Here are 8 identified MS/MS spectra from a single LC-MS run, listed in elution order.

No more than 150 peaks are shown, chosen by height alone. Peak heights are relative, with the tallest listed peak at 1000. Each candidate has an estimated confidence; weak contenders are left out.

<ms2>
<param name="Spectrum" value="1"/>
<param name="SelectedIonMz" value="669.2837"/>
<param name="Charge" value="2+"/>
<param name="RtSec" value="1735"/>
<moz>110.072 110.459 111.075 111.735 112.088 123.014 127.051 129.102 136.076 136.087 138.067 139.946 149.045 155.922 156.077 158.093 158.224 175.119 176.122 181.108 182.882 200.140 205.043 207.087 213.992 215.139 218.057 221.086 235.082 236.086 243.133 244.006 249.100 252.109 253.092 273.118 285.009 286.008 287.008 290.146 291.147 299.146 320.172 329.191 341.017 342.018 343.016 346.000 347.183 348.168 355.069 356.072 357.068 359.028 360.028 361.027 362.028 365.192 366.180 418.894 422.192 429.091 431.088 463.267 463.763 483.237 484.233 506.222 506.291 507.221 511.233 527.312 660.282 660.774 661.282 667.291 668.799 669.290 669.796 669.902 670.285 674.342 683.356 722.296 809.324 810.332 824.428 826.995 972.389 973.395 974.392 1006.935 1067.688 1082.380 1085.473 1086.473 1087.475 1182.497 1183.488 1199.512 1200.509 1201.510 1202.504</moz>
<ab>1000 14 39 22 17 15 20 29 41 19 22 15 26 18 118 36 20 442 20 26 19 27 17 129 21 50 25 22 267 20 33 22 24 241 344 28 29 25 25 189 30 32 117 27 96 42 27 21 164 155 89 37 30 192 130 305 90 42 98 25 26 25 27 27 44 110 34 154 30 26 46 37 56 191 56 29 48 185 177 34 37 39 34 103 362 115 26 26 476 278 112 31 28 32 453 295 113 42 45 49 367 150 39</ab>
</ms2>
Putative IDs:
1. HN[Deamidated]LYSSESEDR (very strong, 99%)
Neutral mass: 1336.553 Da
Fragment matches:
110.072: Imm-H
111.075: Imm-H M+1
112.088: Imm-R-NH3
136.076: Imm-Y
158.093: y1-NH3
175.119: y1
176.122: y1 M+1
235.082: b2-H2O
236.086: b2-H2O M+1
253.092: b2
273.118: y2-NH3
290.146: y2
291.147: y2 M+1
348.168: b3-H2O
366.180: b3
506.222: y4
507.221: y4 M+1
511.233: b4-H2O
660.282: parent-H2O 2+
660.774: parent-NH3 2+
661.282: parent-NH3 2+ M+1
722.296: y6
809.324: y7
810.332: y7 M+1
972.389: y8
973.395: y8 M+1
974.392: y8 M+2
1085.473: y9
1086.473: y9 M+1
1087.475: y9 M+2
1182.497: y10-H2O
1183.488: y10-NH3
1200.509: y10
1201.510: y10 M+1
1202.504: y10 M+2

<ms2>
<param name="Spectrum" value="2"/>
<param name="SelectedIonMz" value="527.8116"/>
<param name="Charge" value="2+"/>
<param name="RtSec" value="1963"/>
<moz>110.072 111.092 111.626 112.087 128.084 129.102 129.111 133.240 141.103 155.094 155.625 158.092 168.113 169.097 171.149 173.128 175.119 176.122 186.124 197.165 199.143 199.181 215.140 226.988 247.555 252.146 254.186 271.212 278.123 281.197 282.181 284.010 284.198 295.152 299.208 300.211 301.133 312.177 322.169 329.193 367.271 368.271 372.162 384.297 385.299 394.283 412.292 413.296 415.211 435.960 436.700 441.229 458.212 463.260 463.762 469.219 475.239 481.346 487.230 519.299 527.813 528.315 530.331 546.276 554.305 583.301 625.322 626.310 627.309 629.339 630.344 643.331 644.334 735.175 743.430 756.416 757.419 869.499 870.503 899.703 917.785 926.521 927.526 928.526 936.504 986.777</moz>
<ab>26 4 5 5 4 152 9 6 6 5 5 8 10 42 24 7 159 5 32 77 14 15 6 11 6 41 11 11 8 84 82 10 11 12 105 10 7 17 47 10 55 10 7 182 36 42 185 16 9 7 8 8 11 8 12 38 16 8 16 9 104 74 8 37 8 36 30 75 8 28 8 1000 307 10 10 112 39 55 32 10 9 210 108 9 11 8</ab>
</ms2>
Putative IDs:
1. KGLIPAYHR (very strong, 99%)
Neutral mass: 1053.609 Da
Fragment matches:
110.072: Imm-H
112.087: Imm-R-NH3
158.092: y1-NH3
168.113: b2-H2O
169.097: b2-NH3
175.119: y1
176.122: y1 M+1
186.124: b2
271.212: a3
281.197: b3-H2O
282.181: b3-NH3
284.198: internal GLI
295.152: y2-NH3
299.208: b3
300.211: b3 M+1
312.177: y2
322.169: y5 2+
384.297: a4
385.299: a4 M+1
394.283: b4-H2O
412.292: b4
413.296: b4 M+1
458.212: y3-NH3
463.762: y8 2+
469.219: internal PAYH
475.239: y3
519.299: parent-NH3 2+
527.813: parent 2+
528.315: parent 2+ M+1
546.276: y4
626.310: y5-NH3
627.309: y5-NH3 M+1
643.331: y5
644.334: y5 M+1
756.416: y6
757.419: y6 M+1
869.499: y7
870.503: y7 M+1
926.521: y8
927.526: y8 M+1
928.526: y8 M+2

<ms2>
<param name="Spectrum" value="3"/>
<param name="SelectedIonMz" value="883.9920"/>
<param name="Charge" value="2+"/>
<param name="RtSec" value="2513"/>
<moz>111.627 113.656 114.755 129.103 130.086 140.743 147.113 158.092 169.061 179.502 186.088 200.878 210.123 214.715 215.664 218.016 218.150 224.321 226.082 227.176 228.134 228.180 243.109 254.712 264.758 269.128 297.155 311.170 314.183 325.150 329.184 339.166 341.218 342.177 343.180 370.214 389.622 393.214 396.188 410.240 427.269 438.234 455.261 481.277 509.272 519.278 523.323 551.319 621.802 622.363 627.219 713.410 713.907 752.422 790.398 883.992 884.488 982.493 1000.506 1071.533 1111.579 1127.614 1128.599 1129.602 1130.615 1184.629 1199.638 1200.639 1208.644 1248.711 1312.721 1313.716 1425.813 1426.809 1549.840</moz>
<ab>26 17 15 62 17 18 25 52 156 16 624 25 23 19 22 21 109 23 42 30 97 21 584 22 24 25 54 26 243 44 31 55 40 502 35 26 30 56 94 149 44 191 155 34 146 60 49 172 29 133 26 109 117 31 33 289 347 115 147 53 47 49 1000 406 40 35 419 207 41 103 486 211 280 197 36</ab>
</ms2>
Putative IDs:
1. NAGVILAPLQRN[Deamidated]TAEAK (strong, 95%)
Neutral mass: 1765.969 Da
Fragment matches:
129.103: y1-H2O
130.086: y1-NH3
147.113: y1
158.092: a2
169.061: b2-NH3
186.088: b2
218.150: y2
226.082: b3-NH3
227.176: internal IL
228.134: internal AGV
243.109: b3
314.183: a4
325.150: b4-NH3
329.184: y3-H2O
341.218: internal AGVI
342.177: b4
343.180: b4 M+1
410.240: internal APLQ
427.269: a5
438.234: b5-NH3
455.261: b5
519.278: y5
551.319: b6-NH3
622.363: b7-NH3
713.410: y13 2+
713.907: y13 2+ M+1
790.398: y7
883.992: parent 2+
884.488: parent 2+ M+1
1111.579: y10-NH3
1128.599: y10
1129.602: y10 M+1
1130.615: y10 M+2
1199.638: y11
1200.639: y11 M+1
1248.711: b12
1312.721: y12
1313.716: y12 M+1
1425.813: y13
1426.809: y13 M+1
1549.840: b15

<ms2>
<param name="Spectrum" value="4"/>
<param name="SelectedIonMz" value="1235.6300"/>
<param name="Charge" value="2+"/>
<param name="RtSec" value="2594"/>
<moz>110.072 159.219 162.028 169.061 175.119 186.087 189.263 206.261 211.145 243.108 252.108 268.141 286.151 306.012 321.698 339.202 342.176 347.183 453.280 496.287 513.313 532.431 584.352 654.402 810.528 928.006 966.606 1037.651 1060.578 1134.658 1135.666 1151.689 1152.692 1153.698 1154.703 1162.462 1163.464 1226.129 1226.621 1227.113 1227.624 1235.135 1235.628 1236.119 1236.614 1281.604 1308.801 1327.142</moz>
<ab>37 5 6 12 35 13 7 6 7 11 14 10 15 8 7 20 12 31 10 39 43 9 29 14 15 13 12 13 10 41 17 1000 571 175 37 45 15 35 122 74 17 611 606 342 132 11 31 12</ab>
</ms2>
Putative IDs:
1. HNLYSSESEDRNAGVILAPLQR picked at isotope +1 (strong, 90%)
Neutral mass: 2469.245 Da (M+1 peak)
Fragment matches:
110.072: Imm-H
175.119: y1
186.087: internal NA
211.145: internal PL
243.108: internal NAG
252.108: b2
286.151: y2-NH3
339.202: internal PLQ
342.176: internal NAGV
347.183: b3-H2O
496.287: y4-NH3
513.313: y4
584.352: y5
654.402: y12 2+
810.528: y7
966.606: y9
1037.651: y10
1134.658: y11-NH3
1135.666: y11-NH3 M+1
1151.689: y11
1152.692: y11 M+1
1153.698: y11 M+2
1154.703: y11 M+3
1162.462: b10
1163.464: b10 M+1
1226.129: parent-H2O 2+
1226.621: parent-NH3 2+
1227.113: parent-NH3 2+ M+1
1227.624: parent-NH3 2+ M+2
1235.135: parent 2+
1235.628: parent 2+ M+1
1236.119: parent 2+ M+2
1236.614: parent 2+ M+3

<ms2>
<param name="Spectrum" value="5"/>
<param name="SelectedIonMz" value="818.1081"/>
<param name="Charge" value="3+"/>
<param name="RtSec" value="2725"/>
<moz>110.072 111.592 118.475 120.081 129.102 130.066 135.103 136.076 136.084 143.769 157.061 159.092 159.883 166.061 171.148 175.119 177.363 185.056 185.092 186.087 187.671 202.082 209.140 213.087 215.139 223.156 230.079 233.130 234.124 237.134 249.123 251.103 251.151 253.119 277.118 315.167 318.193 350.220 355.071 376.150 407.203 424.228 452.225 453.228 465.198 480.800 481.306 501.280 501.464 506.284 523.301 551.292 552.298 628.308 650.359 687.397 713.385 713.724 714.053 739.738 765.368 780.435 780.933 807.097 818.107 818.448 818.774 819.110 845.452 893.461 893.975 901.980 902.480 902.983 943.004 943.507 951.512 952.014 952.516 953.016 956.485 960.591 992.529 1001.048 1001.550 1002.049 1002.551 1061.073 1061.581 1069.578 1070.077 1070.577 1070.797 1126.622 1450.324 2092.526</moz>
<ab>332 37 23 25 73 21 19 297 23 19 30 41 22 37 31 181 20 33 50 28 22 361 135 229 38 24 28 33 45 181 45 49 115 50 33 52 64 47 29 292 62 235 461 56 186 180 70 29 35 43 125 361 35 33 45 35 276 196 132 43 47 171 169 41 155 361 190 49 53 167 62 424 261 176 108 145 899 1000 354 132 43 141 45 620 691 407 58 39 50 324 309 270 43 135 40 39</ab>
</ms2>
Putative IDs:
1. SNIHVVNEWIANDISSTKIRR (strong, 90%)
Neutral mass: 2451.302 Da
Fragment matches:
110.072: Imm-H
159.092: Imm-W
175.119: y1
185.056: b2-NH3
186.087: internal AN
202.082: b2
209.140: internal HV-CO
223.156: internal IH-CO
230.079: internal ND
237.134: internal HV
251.151: internal IH
315.167: b3
350.220: internal IHV
424.228: a4
452.225: b4
453.228: b4 M+1
480.800: y8 2+
481.306: y8 2+ M+1
523.301: a5
551.292: b5
552.298: b5 M+1
650.359: b6
687.397: y12 2+
713.385: y18 3+
713.724: y18 3+ M+1
714.053: y18 3+ M+2
780.435: y13 2+
780.933: y13 2+ M+1
818.107: parent 3+
818.448: parent 3+ M+1
901.980: y15 2+
902.480: y15 2+ M+1
902.983: y15 2+ M+2
943.004: y16-NH3 2+
943.507: y16-NH3 2+ M+1
951.512: y16 2+
952.014: y16 2+ M+1
952.516: y16 2+ M+2
953.016: y16 2+ M+3
960.591: y8
992.529: y17-NH3 2+
1001.048: y17 2+
1001.550: y17 2+ M+1
1002.049: y17 2+ M+2
1002.551: y17 2+ M+3
1061.073: y18-NH3 2+
1061.581: y18-NH3 2+ M+1
1069.578: y18 2+
1070.077: y18 2+ M+1
1070.577: y18 2+ M+2

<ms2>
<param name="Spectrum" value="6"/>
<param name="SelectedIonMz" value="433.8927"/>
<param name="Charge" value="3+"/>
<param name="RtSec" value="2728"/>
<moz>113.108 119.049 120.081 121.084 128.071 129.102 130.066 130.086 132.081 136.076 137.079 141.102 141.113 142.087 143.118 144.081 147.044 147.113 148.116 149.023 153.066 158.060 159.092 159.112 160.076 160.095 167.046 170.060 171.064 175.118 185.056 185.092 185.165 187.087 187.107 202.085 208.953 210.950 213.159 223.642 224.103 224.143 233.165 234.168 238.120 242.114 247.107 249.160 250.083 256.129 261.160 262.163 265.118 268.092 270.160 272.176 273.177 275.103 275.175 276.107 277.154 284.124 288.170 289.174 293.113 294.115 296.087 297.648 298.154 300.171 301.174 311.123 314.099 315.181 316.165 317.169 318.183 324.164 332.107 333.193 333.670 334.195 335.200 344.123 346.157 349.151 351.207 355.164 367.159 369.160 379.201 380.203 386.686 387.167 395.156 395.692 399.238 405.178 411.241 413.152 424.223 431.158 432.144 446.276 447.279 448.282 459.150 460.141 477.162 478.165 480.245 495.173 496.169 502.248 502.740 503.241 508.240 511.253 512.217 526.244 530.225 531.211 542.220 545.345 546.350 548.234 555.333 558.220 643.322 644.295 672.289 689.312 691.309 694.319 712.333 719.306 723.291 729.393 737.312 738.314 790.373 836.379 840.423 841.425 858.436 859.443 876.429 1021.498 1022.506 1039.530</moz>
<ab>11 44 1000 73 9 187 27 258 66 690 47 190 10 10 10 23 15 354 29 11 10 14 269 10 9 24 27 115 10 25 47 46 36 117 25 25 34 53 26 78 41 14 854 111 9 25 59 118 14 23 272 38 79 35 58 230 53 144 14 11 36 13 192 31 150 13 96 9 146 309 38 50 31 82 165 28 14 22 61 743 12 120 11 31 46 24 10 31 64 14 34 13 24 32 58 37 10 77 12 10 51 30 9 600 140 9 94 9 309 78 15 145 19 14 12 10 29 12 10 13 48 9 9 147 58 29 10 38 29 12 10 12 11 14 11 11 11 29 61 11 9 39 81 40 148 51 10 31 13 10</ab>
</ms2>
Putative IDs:
1. FIYESDVLWK (very strong, 99%)
Neutral mass: 1298.656 Da
Fragment matches:
120.081: Imm-F
121.084: Imm-F M+1
129.102: y1-H2O
130.086: y1-NH3
136.076: Imm-Y
137.079: Imm-Y M+1
147.113: y1
148.116: y1 M+1
159.092: Imm-W
160.095: Imm-W M+1
185.165: internal VL-CO
213.159: internal VL
223.642: y3 2+
224.143: y3 2+ M+1
233.165: a2
234.168: a2 M+1
249.160: internal IY-CO
261.160: b2
262.163: b2 M+1
265.118: internal YE-CO
272.176: internal LW-CO
273.177: internal LW-CO M+1
275.103: internal YE-H2O
276.107: internal YE-H2O M+1
277.154: internal IY
293.113: internal YE
294.115: internal YE M+1
300.171: internal LW
301.174: internal LW M+1
314.099: internal ESD-H2O
315.181: y2-H2O
316.165: y2-NH3
317.169: y2-NH3 M+1
332.107: internal ESD
333.193: y2
334.195: y2 M+1
335.200: y2 M+2
399.238: internal VLW
424.223: b3
446.276: y3
447.279: y3 M+1
448.282: y3 M+2
495.173: internal YESD
511.253: y8-H2O 2+
545.345: y4
546.350: y4 M+1
729.393: y6-H2O
737.312: b6-H2O
738.314: b6-H2O M+1
836.379: b7-H2O
858.436: y7-H2O
859.443: y7-H2O M+1
1021.498: y8-H2O
1022.506: y8-H2O M+1

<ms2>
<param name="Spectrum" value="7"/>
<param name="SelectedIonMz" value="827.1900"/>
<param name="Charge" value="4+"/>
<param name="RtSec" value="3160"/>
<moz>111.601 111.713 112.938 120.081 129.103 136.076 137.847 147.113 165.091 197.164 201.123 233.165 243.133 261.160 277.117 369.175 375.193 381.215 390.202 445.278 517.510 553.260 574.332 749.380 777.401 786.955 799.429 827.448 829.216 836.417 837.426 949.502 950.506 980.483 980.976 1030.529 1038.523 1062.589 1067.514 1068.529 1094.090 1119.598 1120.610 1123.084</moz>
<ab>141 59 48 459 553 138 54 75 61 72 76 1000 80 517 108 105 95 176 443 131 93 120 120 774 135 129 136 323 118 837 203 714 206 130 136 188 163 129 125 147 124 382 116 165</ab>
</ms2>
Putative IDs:
1. LFELAKDYMNGTGRYTVVKGIISPVGDAYK (strong, 90%)
Neutral mass: 3304.731 Da
Fragment matches:
120.081: Imm-F
129.103: y1-H2O
136.076: Imm-Y
147.113: y1
201.123: internal TV
233.165: a2
243.133: internal EL
261.160: b2
277.117: internal FE
369.175: internal PVGD
375.193: y7 2+
381.215: y3
390.202: b3
553.260: y5
574.332: b5
749.380: y7
799.429: b7-H2O
836.417: y8
837.426: y8 M+1
949.502: y9
950.506: y9 M+1
980.483: b17 2+
1062.589: y10
1119.598: y11
1120.610: y11 M+1

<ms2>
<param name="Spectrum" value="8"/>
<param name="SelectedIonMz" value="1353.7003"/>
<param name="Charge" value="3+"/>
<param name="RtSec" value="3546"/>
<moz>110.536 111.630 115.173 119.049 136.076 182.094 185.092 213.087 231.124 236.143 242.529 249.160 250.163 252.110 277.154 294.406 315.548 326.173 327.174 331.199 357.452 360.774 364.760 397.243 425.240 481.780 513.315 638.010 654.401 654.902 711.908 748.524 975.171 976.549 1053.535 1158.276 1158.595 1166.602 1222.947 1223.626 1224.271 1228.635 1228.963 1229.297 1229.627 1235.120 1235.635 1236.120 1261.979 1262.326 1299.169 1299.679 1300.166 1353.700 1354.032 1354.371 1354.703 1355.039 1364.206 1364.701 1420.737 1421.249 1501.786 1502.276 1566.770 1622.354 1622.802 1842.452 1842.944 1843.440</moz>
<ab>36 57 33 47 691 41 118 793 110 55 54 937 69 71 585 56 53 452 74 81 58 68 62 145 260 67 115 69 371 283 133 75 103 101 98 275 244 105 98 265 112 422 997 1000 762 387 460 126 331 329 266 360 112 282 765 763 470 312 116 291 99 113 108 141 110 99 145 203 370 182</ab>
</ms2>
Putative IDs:
1. YLVPDLVQEYIEKHNLYSSESEDRNAGVILAPLQR (strong, 90%)
Neutral mass: 4058.079 Da
Fragment matches:
136.076: Imm-Y
185.092: internal PD-CO
213.087: internal PD
249.160: a2
250.163: a2 M+1
252.110: internal HN
277.154: b2
326.173: internal PDL
327.174: internal PDL M+1
397.243: y7-NH3 2+
425.240: internal LVPD
513.315: y4
654.401: y12 2+
654.902: y12 2+ M+1
711.908: y13 2+
1166.602: y21 2+
1228.635: y32 3+
1228.963: y32 3+ M+1
1229.297: y32 3+ M+2
1229.627: y32 3+ M+3
1235.120: y22 2+
1299.169: y23 2+
1299.679: y23 2+ M+1
1353.700: parent 3+
1354.032: parent 3+ M+1
1354.371: parent 3+ M+2
1354.703: parent 3+ M+3
1501.786: y26 2+
1502.276: y26 2+ M+1
1566.770: b27-H2O 2+
1842.452: y32 2+
1842.944: y32 2+ M+1
1843.440: y32 2+ M+2

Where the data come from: Material from Homo sapiens was analysed. For digestion, trypsin was used. Peptides were fragmented with HCD.